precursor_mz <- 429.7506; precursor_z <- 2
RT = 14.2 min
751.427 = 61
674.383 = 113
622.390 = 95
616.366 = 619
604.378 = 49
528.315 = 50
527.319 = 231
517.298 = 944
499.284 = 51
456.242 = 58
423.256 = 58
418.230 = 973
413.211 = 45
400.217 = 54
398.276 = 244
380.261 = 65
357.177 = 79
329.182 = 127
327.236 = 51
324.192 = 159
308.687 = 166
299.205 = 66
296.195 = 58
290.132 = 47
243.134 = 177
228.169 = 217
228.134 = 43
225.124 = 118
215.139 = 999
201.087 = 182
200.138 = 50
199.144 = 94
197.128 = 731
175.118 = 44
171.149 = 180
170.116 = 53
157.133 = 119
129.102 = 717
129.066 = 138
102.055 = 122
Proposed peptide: EIVVKAEA
Confidence: very likely
Modified residues: none | Molecular formula: C38H67N9O13 | Mass error: +0.9 ppm | Bond coverage: 4 of 7 | Source protein: Large ribosomal subunit protein bL32 (rpmF, B2UMG0) | Protein's organism: Akkermansia muciniphila | Stretches of unproven order: E1-I2, A6-A8
Fragment assignments:
a2 215.14
y4 418.23
y5 517.30
y6 616.37
int. VVKA 398.28
int. VK 228.17
y2-H2O 201.09
int. VV-CO 171.15
b2 243.13
y6^2 308.69
b3-H2O 324.19
int. KAE 329.18
a1 102.06
b2-H2O 225.12
b6-H2O 622.39
int. VV 199.14
int. VKA 299.21
b4-H2O 423.26
y4-H2O 400.22
y5-H2O 499.28
int. VVK 327.24
int. KA 200.14
y3 290.13

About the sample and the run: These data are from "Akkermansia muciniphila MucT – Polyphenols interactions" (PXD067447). Biological source: Akkermansia muciniphila ATCC BAA-835. Conditions of this sample: strain: MucT (ATCC BAA-835); material: cells; medium: basal medium; treatment: vehicle control; time: 12 h. Digested with trypsin. Spectra were acquired by HCD fragmentation; the instrument was Orbitrap Exploris 480.